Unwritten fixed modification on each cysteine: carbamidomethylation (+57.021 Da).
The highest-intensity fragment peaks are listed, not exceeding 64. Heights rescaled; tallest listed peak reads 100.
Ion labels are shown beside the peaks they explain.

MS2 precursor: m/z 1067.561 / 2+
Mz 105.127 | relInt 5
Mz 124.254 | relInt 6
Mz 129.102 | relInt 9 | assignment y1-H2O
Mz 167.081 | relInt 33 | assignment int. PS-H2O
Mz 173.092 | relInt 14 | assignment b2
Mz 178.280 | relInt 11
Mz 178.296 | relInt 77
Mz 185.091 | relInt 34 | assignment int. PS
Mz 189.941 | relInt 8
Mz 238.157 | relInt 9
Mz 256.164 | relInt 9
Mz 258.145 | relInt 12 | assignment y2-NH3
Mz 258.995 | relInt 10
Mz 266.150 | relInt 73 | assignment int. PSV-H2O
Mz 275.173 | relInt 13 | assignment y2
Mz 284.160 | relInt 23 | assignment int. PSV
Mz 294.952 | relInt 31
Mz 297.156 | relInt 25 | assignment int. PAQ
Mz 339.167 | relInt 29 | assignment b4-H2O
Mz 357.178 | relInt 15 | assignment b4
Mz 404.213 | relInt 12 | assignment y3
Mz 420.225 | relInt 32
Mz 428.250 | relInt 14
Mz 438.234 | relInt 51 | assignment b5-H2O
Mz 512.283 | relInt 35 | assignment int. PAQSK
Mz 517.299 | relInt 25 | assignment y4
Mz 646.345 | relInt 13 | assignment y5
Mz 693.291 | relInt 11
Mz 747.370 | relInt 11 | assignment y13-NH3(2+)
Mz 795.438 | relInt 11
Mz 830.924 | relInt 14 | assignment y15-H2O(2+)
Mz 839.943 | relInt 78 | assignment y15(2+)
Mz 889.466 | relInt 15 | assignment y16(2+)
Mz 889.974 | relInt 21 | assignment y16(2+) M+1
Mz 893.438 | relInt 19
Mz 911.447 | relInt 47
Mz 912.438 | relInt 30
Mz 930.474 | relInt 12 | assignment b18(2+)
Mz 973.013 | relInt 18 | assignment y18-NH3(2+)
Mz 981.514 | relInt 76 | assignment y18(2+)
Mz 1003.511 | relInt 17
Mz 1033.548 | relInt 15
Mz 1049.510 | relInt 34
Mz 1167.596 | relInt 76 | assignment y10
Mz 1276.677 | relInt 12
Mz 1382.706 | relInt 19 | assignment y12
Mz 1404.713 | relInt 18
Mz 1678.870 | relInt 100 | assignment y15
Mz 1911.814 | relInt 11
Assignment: TAPSVPAQSKPSSHLELEQK
ID confidence: very likely, 90%
Modifications: none; Intensity explained: 66%; Bond coverage: 9 of 19; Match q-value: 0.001; Precursor neutral mass: 2133.107 Da

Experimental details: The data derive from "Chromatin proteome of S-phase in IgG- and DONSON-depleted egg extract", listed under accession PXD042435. Organism(s): Xenopus laevis. Proteolytic enzyme: trypsin. Spectrometer: Orbitrap Fusion Lumos.